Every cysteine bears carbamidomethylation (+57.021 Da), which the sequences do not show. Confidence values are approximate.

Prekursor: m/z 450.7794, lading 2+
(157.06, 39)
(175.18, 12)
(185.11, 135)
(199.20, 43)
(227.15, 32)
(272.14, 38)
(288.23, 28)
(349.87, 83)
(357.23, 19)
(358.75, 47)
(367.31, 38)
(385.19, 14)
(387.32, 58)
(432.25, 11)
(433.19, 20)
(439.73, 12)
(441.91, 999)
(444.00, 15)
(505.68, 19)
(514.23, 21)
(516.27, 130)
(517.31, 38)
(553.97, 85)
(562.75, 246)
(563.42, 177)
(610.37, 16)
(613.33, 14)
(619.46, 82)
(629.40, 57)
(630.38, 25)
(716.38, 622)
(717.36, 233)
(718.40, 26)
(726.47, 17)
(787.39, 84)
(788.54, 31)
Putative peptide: IASLEVLR
Est. probability: 0.99
Modifications: none
Calculated mass: 899.5440 Da
Precursor error: +0.3 ppm
Cleavages seen: 7 of 7
Residues the ladder does not order: none
Peak assignments: 441.91 precursor-18^2+, 716.38 y6, 717.36 y6 iso1, 185.11 b2, 516.27 y4, 787.39 y7, 349.87 y6-18^2+, 387.32 y3, 629.40 y5, 358.75 y6^2+, 517.31 y4 iso1, 367.31 b4-18, 272.14 b3, 788.54 y7 iso1, 288.23 y2, 630.38 y5 iso1, 514.23 b5, 726.47 b7, 385.19 b4, 613.33 b6

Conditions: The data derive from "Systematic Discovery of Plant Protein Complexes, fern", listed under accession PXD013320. Sample origin: Ceratopteris richardii. Conditions of this sample: run type: fraction series; material: frond extract; extract: native extract, size exclusion chromatography. Cleavage enzyme: trypsin. Data were collected on Orbitrap Fusion. Fragments were measured at unit resolution, so match them within 0.5 m/z.